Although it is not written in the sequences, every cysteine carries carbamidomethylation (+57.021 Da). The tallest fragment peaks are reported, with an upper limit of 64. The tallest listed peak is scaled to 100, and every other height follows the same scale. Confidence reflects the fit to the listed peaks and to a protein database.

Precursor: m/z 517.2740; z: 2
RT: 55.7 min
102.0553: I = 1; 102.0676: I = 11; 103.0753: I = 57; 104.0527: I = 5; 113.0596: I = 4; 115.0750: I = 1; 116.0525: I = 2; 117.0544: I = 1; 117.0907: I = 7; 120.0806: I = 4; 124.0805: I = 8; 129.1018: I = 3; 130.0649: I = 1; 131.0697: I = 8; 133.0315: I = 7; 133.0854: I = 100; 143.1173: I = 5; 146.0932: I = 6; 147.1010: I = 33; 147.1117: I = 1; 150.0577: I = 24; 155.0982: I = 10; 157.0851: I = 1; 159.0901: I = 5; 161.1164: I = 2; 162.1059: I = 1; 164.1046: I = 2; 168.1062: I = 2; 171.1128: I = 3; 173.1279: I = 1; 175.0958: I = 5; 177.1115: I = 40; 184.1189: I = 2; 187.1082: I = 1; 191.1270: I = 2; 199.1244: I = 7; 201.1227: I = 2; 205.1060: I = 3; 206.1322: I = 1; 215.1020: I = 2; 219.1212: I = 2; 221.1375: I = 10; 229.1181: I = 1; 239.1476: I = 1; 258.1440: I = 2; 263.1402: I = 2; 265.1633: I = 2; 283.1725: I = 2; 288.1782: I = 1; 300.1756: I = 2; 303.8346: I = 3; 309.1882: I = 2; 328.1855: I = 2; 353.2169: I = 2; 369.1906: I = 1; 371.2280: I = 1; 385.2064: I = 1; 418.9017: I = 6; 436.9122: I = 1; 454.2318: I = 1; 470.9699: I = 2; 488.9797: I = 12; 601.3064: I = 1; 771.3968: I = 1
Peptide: VDIWSLGIM
ID confidence: favoured, 65%
Alternative assignments: none of these [outside chance, 35%]
Precursor neutral mass: 1032.533 Da
Identified fragments: {"Imm-M": 104.0527, "y(1)": 150.0577, "Imm-W": 159.0901, "a(2)": 187.1082, "b(2)": 215.1020, "y(2)": 263.1402, "b(3)": 328.1855, "b(5)": 601.3064, "b(7)": 771.3968}

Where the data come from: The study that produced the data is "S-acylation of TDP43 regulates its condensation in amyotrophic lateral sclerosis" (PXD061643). Material from Homo sapiens was analysed. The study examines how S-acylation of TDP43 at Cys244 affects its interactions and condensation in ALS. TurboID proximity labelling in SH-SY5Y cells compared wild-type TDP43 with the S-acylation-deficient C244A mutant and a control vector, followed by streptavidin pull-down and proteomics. Sample conditions: strain: SH-SY5Y; material: cells; genotype: TurboID-TDP43 C244A mutant; extract: streptavidin pull-down. Proteolytic enzyme: trypsin. The peptide ions were fragmented by HCD; the mass spectrometer was Q Exactive.